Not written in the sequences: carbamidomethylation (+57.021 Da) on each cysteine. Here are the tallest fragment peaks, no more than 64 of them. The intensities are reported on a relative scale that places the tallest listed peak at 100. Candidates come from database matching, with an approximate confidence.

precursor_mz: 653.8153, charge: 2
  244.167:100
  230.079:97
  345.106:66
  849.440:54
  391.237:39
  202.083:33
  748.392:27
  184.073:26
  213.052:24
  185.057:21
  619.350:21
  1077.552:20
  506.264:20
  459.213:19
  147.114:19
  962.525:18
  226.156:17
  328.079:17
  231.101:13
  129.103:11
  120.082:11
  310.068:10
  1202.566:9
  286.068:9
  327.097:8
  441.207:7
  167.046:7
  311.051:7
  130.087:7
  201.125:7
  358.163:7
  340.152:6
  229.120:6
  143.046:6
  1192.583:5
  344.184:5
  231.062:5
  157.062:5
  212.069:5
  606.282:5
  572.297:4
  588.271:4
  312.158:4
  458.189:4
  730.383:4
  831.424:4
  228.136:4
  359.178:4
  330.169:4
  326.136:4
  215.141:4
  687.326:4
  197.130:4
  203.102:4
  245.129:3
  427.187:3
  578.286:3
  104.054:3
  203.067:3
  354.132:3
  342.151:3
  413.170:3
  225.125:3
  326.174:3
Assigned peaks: 147.114 y1+ | 244.167 y2+ | 391.237 y3+ | 506.264 y4+ | 619.350 y5+ | 748.392 y6+ | 849.440 y7+ | 962.525 y8+ | 1077.552 y9+ | 1192.583 y10+ | 230.079 b2+ | 345.106 b3+ | 458.189 b4+ | 129.103 y1-H2O+ | 130.087 y1-NH3+ | 226.156 y2-H2O+ | 730.383 y6-H2O+ | 831.424 y7-H2O+ | 212.069 b2-H2O+ | 213.052 b2-NH3+ | 327.097 b3-H2O+ | 328.079 b3-NH3+ | 202.083 a2+ | 197.130 internal-LT-H2O | 201.125 internal-DL-CO | 203.067 internal-DD-CO | 203.102 internal-TE-CO | 215.141 internal-LT | 229.120 internal-DL | 231.062 internal-DD | 231.101 internal-TE | 245.129 internal-FP | 312.158 internal-DLT-H2O | 326.174 internal-LTE-H2O | 330.169 internal-DLT | 340.152 internal-ELD-H2O | 344.184 internal-LTE | 358.163 internal-ELD | 459.213 internal-DLTE | 120.082 imm F
Plausible peptides:
  NDDLTELDFPK | almost certain, 99%
Modifications: none | Monoisotopic mass: 1305.6089 Da | Precursor mass error: +5.5 ppm | Share of listed intensity explained: 82% | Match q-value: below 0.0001 | From protein: Ecm33p (ECM33, A0A1D8PCY4) | Taxon: Candida albicans | Stretches of unproven order: none

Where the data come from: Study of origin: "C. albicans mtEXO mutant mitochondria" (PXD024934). The specimen is from Candida albicans. The digest was prepared with trypsin. Acquisition details: instrument LTQ Orbitrap Elite, fragmentation HCD.